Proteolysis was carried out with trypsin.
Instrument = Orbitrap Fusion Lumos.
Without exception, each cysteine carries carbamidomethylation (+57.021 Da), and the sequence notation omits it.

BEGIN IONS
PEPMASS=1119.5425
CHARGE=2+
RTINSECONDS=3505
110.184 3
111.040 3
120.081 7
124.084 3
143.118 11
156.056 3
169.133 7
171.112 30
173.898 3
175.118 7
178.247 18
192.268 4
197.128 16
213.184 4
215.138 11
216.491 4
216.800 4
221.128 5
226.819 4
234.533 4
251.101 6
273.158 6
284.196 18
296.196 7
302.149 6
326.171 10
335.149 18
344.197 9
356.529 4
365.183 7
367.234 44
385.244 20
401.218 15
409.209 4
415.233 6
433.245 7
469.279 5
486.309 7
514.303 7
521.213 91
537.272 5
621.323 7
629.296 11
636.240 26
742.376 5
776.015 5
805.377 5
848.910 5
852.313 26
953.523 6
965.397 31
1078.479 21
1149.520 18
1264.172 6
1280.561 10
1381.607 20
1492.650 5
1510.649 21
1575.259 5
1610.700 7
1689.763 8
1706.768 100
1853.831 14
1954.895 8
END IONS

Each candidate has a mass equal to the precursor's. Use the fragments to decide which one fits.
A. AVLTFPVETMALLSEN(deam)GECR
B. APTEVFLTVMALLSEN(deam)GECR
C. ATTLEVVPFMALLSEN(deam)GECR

A, which is AVLTFPVETMALLSEN(deam)GECR. Looking at matched b and y ions, we get 17 for A, 9 for B and 9 for C.

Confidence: almost certain, 99%
Assignments:
| m/z | ion |
|---|---|
| 120.08 | immonium F |
| 143.12 | a2 |
| 169.13 | PV-CO internal |
| 171.11 | b2 |
| 175.12 | y1 |
| 197.13 | PV internal |
| 215.14 | LT internal |
| 284.20 | b3 |
| 326.17 | PVE internal |
| 335.15 | y2 |
| 344.20 | FPV internal |
| 367.23 | b4-H2O |
| 385.24 | b4 |
| 514.30 | b5-H2O |
| 521.21 | y4 |
| 629.30 | PVETMA internal |
| 636.24 | y5 |
| 852.31 | y7 |
| 965.40 | y8 |
| 1078.48 | y9 |
| 1149.52 | y10 |
| 1280.56 | y11 |
| 1381.61 | y12 |
| 1492.65 | y13-H2O |
| 1510.65 | y13 |
| 1706.77 | y15 |
| 1853.83 | y16 |
| 1954.90 | y17 |